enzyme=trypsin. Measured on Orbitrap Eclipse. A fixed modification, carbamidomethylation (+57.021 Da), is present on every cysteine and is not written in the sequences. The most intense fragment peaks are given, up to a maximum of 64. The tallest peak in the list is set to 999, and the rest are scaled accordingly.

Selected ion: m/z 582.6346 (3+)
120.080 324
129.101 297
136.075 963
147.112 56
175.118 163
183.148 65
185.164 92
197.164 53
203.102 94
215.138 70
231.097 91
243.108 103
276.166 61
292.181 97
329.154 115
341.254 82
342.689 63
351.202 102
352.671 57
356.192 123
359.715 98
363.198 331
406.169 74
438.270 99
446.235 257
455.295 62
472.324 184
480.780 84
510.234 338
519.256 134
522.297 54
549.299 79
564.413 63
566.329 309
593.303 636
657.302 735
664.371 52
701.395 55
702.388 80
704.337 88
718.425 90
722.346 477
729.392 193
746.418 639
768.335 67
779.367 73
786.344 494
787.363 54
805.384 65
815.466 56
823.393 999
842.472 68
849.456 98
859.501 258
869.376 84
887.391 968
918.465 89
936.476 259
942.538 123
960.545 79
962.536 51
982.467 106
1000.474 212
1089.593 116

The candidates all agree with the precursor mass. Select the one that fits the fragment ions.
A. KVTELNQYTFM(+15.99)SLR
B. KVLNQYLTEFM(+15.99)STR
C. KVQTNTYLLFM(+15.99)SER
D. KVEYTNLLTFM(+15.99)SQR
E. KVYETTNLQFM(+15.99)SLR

(B)
Matched b and y fragment ions: 1 for A, 17 for B, 1 for C, 1 for D and 1 for E.

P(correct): 99%
Ions assigned:
  120.080 immonium F
  136.075 immonium Y
  175.118 y1
  203.102 internal TE-CO
  215.138 internal LT
  231.097 internal TE
  243.108 internal NQ
  276.166 y2
  292.181 b5^2
  329.154 y5^2
  341.254 b3
  356.192 internal LNQ
  363.198 y3
  406.169 internal NQY
  438.270 b4-NH3
  446.235 y4-CH4SO
  455.295 b4
  480.780 b8^2
  510.234 y4
  519.256 internal LNQY
  566.329 b5-NH3
  593.303 y5-CH4SO
  657.302 y5
  718.425 a6
  722.346 y6-CH4SO
  729.392 b6-NH3
  746.418 b6
  768.335 y6-H2O
  786.344 y6
  823.393 y7-CH4SO
  842.472 b7-NH3
  859.501 b7
  869.376 y7-H2O
  887.391 y7
  936.476 y8-CH4SO
  942.538 b8-H2O
  960.545 b8
  982.467 y8-H2O
  1000.474 y8
  1089.593 b9